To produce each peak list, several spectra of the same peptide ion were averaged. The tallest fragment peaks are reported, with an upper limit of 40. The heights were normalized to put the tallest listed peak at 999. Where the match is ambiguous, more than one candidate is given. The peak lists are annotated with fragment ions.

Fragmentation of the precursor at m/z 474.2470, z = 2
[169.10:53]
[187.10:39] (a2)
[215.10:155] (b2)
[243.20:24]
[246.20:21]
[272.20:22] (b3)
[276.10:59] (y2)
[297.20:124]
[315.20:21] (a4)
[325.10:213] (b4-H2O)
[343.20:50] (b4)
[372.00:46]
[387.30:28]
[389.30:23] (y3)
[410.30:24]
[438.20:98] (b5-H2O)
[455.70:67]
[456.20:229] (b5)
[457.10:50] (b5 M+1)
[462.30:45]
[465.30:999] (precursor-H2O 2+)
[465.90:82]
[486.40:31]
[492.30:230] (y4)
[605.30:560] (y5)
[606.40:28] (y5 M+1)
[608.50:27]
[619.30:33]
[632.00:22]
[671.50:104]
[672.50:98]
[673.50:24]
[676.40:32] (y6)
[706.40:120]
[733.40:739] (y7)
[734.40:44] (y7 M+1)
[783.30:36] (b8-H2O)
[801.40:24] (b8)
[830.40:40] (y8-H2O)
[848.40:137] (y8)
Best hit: VDGALCLEK
Probability: 99%
Lower-ranked matches: none
Mods: none
Molecular formula: C40H70N10O14S
Theoretical neutral mass: 946.4794 Da
Intensity explained: 80%
Bonds covered: 8 of 8
From protein: Hemopexin (Hpx, P20059)

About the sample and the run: The material is from Rattus norvegicus. Note that fragmentation was by CID. MS2 resolution: low (0.5 m/z tolerance).